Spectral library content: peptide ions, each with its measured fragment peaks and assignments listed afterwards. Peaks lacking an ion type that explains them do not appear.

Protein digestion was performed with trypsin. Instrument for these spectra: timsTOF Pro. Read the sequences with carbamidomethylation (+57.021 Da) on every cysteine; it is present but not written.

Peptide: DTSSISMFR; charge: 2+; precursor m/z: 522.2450
<peaks>
x=219.080 y=2 int(SM)
x=305.163 y=4 y2-NH3
x=373.138 y=7 b4-H2O
x=419.194 y=2 int(SISM)
x=453.226 y=5 y3
x=540.258 y=98 y4
x=635.329 y=6 y5-H2O
x=653.342 y=50 y5
x=722.366 y=6 y6-H2O
x=740.376 y=56 y6
x=809.395 y=7 y7-H2O
x=827.405 y=100 y7
</peaks>
ID confidence: near certain

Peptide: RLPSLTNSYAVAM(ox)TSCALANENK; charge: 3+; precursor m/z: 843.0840
<peaks>
x=372.187 y=11 y3-H2O
x=426.236 y=10 b8-H2O 2+
x=504.243 y=38 y4
x=516.776 y=15 b9 2+
x=552.299 y=47 b10 2+
x=575.280 y=50 y5
x=618.770 y=12 y11-H2O 2+
x=627.781 y=19 y11 2+
x=637.347 y=37 b12 2+
x=668.408 y=31 b6
x=702.365 y=17 b13-NH3 2+
x=759.405 y=22 y7
x=782.450 y=16 b7
x=851.474 y=30 b8-H2O
x=869.485 y=71 b8
x=919.427 y=29 y8
x=1006.456 y=31 y9
x=1032.546 y=15 b9
x=1103.585 y=100 b10
x=1107.500 y=41 y10
x=1202.652 y=97 b11
x=1254.539 y=20 y11
x=1273.690 y=18 b12
x=1307.565 y=10 y12-H2O
x=1325.585 y=82 y12
x=1420.717 y=54 b13
x=1521.777 y=41 b14
x=1839.870 y=43 b17
x=2267.064 y=25 b21
x=2527.235 y=49 p
</peaks>
ID confidence: near certain

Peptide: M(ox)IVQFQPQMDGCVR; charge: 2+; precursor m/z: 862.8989
<peaks>
x=233.133 y=15 a2
x=261.126 y=6 b2
x=332.201 y=8 a3
x=360.194 y=27 b3
x=404.192 y=5 int(QFQ)
x=481.710 y=6 y8 2+
x=488.253 y=17 b4
x=491.243 y=5 y4
x=606.266 y=6 y5
x=607.329 y=7 a5
x=635.321 y=19 b5
x=735.384 y=4 a6
x=737.309 y=21 y6
x=763.376 y=17 b6
x=865.361 y=6 y7
x=962.418 y=100 y8
x=1090.474 y=46 y9
x=1237.557 y=22 y10
x=1238.560 y=22 y10 isotope
x=1365.591 y=8 y11
x=1464.679 y=26 y12
x=1724.787 y=22 p
</peaks>
ID confidence: near certain

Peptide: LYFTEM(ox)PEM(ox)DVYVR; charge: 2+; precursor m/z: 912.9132
<peaks>
x=277.156 y=5 b2
x=378.166 y=4 int(FTE)
x=424.225 y=15 b3
x=437.252 y=10 y3
x=525.203 y=15 int(FTEM(ox))
x=525.274 y=12 b4
x=536.320 y=7 y4
x=626.322 y=8 a5
x=636.301 y=11 b5-H2O
x=654.310 y=11 b5
x=737.348 y=14 b6-CH4SO
x=765.841 y=4 y12-H2O 2+
x=773.356 y=4 a6
x=774.835 y=19 y12 2+
x=783.336 y=15 b6-H2O
x=798.397 y=7 y6
x=801.347 y=22 b6
x=847.874 y=4 y13-NH3 2+
x=903.918 y=14 p-H2O 2+
x=927.433 y=8 y7
x=960.473 y=7 y8-CH4SO
x=1024.475 y=100 y8
x=1171.512 y=10 y9
x=1300.550 y=5 y10
x=1337.604 y=6 y11-CH4SO
x=1401.602 y=20 y11
x=1548.668 y=44 y12
x=1711.742 y=7 y13
x=1824.821 y=71 p
</peaks>
ID confidence: near certain